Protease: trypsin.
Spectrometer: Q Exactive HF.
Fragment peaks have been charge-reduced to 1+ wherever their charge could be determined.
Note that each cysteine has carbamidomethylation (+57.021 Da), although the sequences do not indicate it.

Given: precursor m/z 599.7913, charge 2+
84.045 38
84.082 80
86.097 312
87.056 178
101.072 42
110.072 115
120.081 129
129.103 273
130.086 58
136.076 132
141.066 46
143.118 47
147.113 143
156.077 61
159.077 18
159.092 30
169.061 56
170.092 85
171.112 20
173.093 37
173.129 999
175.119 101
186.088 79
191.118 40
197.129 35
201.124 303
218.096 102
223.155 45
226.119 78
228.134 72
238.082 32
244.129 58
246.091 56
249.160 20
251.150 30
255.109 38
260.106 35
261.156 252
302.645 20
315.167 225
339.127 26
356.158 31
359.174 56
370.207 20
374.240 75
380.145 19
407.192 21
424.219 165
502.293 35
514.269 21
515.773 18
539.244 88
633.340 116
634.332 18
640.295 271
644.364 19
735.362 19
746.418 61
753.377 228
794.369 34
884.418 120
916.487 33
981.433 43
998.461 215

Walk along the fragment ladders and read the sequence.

Precursor record: m/z 599.7913 | charge 2+ | neutral mass 1197.568 Da.

y ladder as read from the C-terminus, with water plus a proton (19.018) as the base:
y1 147.113: +128.095 = K
y2 261.156: +114.043 = N
y3 424.219: +163.063 = Y
y4 539.244: +115.025 = D
y5 640.295: +101.051 = T
y6 753.377: +113.082 = L/I
y7 884.418: +131.041 = M
y8 998.461: +114.043 = N
MH+ minus the last y ion: 200.11 = tentatively L/I + S, or T + V, order unknown

b series (read from the N-terminus; start 1.007, a proton):
b2 201.124: +200.117 = tentatively L/I + S, or T + V, order unknown
b3 315.167: +114.043 = N

Result: [200.117]NMLTDYNK, incomplete where a mass is shown. I and L are not distinguished.

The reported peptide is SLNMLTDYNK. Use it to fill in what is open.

200.117 = SL (calculated 200.116)
The peptide's calculated mass is 1197.570 Da.

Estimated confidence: 99%
Explained peaks: K-17 immonium 84.082 | L/I immonium 86.097 | N immonium 87.056 | y1-18 129.103 | y1-17 130.086 | Y immonium 136.076 | y1 147.113 | a2 173.129 | b2 201.124 | internal NM-28 218.096 | internal LN 228.134 | y2-17 244.129 | internal NM 246.091 | y2 261.156 | b3 315.167 | internal LNM 359.174 | internal TDY 380.145 | y3-17 407.192 | y3 424.219 | y4 539.244 | y5 640.295 | y6-18 735.362 | y6 753.377 | y7 884.418 | y8-17 981.433 | y8 998.461